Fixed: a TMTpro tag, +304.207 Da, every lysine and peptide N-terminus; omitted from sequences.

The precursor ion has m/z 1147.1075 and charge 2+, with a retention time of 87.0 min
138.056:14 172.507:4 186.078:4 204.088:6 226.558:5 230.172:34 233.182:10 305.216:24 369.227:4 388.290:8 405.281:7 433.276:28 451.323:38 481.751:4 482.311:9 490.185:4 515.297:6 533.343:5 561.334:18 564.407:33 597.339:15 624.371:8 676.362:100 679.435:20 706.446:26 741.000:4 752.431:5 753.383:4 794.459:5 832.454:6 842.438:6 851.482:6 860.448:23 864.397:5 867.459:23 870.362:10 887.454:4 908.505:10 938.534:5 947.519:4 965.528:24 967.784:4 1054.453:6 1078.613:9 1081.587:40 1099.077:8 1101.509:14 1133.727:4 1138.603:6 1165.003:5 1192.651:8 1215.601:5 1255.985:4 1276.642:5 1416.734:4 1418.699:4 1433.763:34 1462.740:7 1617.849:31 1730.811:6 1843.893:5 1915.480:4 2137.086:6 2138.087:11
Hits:
1. QQDPSPGSNLGGGDDLK | secure, 99%
Mods: only the fixed ones
Elemental formula: C84[13C]14H159N23[15N]4O35
Precursor neutral mass: 2292.200 Da
Identified fragments:
| m/z | ion |
|---|---|
| 676.362 | b3+ |
| 451.323 | y1+ |
| 1433.763 | y12+ |
| 564.407 | y2+ |
| 1617.849 | y14+ |
| 433.276 | b1+ |
| 305.216 | tag ion |
| 965.528 | y7+ |
| 860.448 | b5+ |
| 679.435 | y3+ |
| 561.334 | b2+ |
| 908.505 | y6+ |
| 1078.613 | y8+ |
| 1192.651 | y9+ |
| 405.281 | a1+ |
| 832.454 | a5+ |
| 1138.603 | parent-NH3++ |
| 842.438 | b5-H2O+ |
| 851.482 | y5+ |
| 1843.893 | y16-NH3+ |
| 1215.601 | b9+ |
| 533.343 | a2+ |
| 794.459 | y4+ |
| 1416.734 | y12-NH3+ |
| 947.519 | y7-H2O+ |

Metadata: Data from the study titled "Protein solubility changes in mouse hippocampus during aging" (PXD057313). Source organism: Mus musculus. Digest: trypsin. Acquired on Orbitrap Exploris 480 with HCD.